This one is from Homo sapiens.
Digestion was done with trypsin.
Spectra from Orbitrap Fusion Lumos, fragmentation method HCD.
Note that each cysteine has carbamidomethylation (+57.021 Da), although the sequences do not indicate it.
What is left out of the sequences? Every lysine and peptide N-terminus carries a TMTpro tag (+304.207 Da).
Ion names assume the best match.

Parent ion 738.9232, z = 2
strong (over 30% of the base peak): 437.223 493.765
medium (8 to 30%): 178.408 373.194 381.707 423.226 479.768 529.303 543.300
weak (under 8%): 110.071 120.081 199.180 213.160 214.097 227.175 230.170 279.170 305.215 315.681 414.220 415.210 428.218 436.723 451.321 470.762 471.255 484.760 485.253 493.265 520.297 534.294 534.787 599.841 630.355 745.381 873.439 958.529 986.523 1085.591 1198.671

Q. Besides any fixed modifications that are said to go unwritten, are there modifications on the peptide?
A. None to report.

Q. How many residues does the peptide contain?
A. The peptide has 10 residues.

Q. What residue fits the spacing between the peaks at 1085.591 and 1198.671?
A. The difference is 113.080, which corresponds to leucine or isoleucine (L/I), residue mass 113.084.

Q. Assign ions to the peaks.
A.
279.170: y2 +IF
529.303: b2 +SH
630.355: b3 +T
745.381: b4 +D
873.439: b5 +Q
437.223: b5++
986.523: b6 +L
493.765: b6++
1085.591: b7 +V
543.300: b7++
1198.671: b8 +L
599.841: b8++
428.218: b5-H2O++
484.760: b6-H2O++
485.253: b6-NH3++
534.294: b7-H2O++
534.787: b7-NH3++
958.529: a6
199.180: internal LI-CO
213.160: internal LV
227.175: internal LI
110.071: Imm-H
120.081: Imm-F
305.215: tag ion

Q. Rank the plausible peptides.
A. SHTDQLVLIF - 95%

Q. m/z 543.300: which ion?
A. m/z 543.300 = b7++; the first 7 residues (SHTDQLV), charge 2+.